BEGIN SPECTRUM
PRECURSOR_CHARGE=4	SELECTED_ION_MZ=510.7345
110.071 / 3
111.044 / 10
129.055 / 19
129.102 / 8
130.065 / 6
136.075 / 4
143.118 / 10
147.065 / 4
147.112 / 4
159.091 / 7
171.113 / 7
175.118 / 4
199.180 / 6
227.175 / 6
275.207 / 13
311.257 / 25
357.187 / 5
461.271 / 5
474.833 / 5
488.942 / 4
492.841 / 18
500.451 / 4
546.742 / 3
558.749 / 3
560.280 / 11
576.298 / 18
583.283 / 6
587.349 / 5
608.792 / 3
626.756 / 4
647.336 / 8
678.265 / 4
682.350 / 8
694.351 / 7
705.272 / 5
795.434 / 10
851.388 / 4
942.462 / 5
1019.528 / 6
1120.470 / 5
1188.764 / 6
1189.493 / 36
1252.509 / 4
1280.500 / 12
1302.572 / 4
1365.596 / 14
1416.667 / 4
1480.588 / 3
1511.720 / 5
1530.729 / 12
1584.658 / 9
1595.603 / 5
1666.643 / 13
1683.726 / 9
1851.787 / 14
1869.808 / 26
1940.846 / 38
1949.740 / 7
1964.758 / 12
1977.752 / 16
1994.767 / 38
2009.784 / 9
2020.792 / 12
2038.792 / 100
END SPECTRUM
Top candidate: VAWVSHDSTVC[+57.0215]LADADKK, carrying a calcium ion in place of two protons (+37.947 Da) at an undetermined site 90%
Identified fragments: 110.071 = imm H, 129.102 = y1-H2O, 143.118 = a2, 147.112 = y1, 159.091 = imm W, 171.113 = b2, 275.207 = y2, 357.187 = b3, 461.271 = y4, 576.298 = y5, 647.336 = y6, 1120.470 = b10, 1252.509 = a11, 1280.500 = b11, 1584.658 = y14, 1683.726 = y15, 1851.787 = y16-H2O, 1869.808 = y16, 1940.846 = y17

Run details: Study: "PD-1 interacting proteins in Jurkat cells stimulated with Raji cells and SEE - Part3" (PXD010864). Sample species: Homo sapiens. The proteins were cleaved with trypsin. Instrument: Orbitrap Fusion Lumos. Where isotope peaks gave a fragment's charge, it was converted to its singly charged m/z.